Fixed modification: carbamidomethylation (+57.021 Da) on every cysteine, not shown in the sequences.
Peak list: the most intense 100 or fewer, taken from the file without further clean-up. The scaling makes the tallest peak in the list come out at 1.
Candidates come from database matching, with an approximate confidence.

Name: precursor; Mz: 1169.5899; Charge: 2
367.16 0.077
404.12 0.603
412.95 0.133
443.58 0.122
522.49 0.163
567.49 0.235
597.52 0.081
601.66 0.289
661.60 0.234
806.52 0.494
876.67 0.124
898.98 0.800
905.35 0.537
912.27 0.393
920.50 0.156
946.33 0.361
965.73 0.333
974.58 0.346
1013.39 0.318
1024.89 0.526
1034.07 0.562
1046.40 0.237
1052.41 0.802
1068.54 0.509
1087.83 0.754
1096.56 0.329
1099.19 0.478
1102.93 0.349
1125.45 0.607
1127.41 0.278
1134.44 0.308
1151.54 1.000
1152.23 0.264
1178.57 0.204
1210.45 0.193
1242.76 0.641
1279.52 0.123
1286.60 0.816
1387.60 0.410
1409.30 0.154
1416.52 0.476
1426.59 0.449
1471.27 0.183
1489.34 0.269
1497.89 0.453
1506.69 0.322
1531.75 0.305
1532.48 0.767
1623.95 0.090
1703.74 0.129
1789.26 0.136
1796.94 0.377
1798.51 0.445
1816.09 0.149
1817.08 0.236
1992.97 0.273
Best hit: [Delta:H(2)C(2)]-VEGTEPTTAFNLFVGNLNFNK
Conf.: 80%
Precursor neutral mass: 2337.165 Da
Peak identities:
* 412.95 = b4
* 806.52 = y7
* 898.98 = y16^2
* 905.35 = y8
* 912.27 = b9
* 1052.41 = y9
* 1279.52 = y11
* 1286.60 = b12
* 1426.59 = y12
* 1497.89 = y13
* 1532.48 = b14
* 1703.74 = b16
* 1796.94 = y16
* 1817.08 = b17

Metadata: The sample was sourced from Homo sapiens. Conditions of this sample: strain: MCF-7; material: cells; extract: immunoprecipitate, in-gel trypsin digest. Enzyme: trypsin. The fragment scans are low resolution (about ±0.5 m/z).